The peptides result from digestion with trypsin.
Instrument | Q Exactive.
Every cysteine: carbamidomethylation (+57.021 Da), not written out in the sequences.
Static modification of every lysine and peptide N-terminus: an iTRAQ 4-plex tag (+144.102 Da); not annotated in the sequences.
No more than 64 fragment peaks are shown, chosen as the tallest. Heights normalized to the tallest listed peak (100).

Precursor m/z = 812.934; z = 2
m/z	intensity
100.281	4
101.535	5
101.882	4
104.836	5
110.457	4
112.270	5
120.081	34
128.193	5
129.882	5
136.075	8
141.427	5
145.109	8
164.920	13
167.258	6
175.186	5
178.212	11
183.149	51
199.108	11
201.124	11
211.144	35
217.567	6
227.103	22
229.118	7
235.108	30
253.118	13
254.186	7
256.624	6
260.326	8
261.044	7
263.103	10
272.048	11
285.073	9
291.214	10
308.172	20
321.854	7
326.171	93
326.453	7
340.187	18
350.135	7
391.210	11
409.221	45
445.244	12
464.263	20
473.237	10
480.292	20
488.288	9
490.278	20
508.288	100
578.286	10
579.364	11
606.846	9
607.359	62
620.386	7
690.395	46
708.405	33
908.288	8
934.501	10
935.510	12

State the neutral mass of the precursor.
First m/z − 1.00728, then × 2: 1623.853 Da.

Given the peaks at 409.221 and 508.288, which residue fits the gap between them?
The spacing comes out at 99.067. That corresponds to valine (V), residue mass 99.068.

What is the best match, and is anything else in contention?
YTVVTPELPIDFS
ID confidence: firm

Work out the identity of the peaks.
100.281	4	?
101.535	5	?
101.882	4	?
104.836	5	?
110.457	4	?
112.270	5	?
120.081	34	Imm-F
128.193	5	?
129.882	5	?
136.075	8	Imm-Y
141.427	5	?
145.109	8	tag ion
164.920	13	?
167.258	6	?
175.186	5	?
178.212	11	?
183.149	51	LP-CO internal
199.108	11	TP internal
201.124	11	TV internal
211.144	35	LP internal
217.567	6	?
227.103	22	PE internal
229.118	7	ID internal
235.108	30	y2-H2O
253.118	13	y2
254.186	7	?
256.624	6	?
260.326	8	?
261.044	7	?
263.103	10	DF internal
272.048	11	?
285.073	9	?
291.214	10	?
308.172	20	b1
321.854	7	?
326.171	93	PID internal
326.453	7	?
340.187	18	PEL internal
350.135	7	y3-H2O
391.210	11	b2-H2O
409.221	45	b2
445.244	12	?
464.263	20	?
473.237	10	PIDF internal
480.292	20	a3
488.288	9	?
490.278	20	b3-H2O
508.288	100	b3
578.286	10	y5
579.364	11	a4
606.846	9	?
607.359	62	b4
620.386	7	?
690.395	46	b5-H2O
708.405	33	b5
908.288	8	?
934.501	10	b7
935.510	12	b7+i

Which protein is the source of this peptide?
Transmembrane protein 135 (Tmem135, Q9CYV5), residues 446 to 458.

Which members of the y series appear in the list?
y2 and y5.

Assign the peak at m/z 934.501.
The ion b7 gives the peak at m/z 934.501; it corresponds to the first 7 residues (YTVVTPE), charge 1+.

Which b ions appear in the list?
b1, b2, b3, b4, b5 and b7.